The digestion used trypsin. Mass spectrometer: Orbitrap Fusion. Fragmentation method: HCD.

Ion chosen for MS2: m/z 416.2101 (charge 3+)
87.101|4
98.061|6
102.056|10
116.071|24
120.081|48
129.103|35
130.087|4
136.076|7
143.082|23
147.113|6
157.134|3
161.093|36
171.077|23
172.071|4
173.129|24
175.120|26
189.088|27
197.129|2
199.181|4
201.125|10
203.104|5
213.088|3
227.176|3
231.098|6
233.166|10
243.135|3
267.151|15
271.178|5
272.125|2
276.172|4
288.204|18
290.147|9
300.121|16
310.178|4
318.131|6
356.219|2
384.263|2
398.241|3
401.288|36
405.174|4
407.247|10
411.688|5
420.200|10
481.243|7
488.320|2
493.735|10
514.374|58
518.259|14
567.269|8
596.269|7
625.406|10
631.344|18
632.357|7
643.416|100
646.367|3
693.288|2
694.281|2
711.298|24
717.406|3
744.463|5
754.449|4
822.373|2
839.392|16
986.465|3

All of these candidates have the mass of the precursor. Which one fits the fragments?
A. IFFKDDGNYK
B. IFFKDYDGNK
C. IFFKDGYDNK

Best fit: A
b and y ions matched: 10 for A, 8 for B and 8 for C.

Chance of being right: 99%
Marked peaks: 120.081 = imm F; 129.103 = y1-H2O; 130.087 = y1-NH3; 136.076 = imm Y; 147.113 = y1; 233.166 = a2; 310.178 = y2; 411.688 = y7-NH3^2; 420.200 = y7^2; 481.243 = y4; 493.735 = y8^2; 567.269 = y9^2; 596.269 = y5; 693.288 = y6-H2O; 711.298 = y6; 822.373 = y7-NH3; 839.392 = y7; 986.465 = y8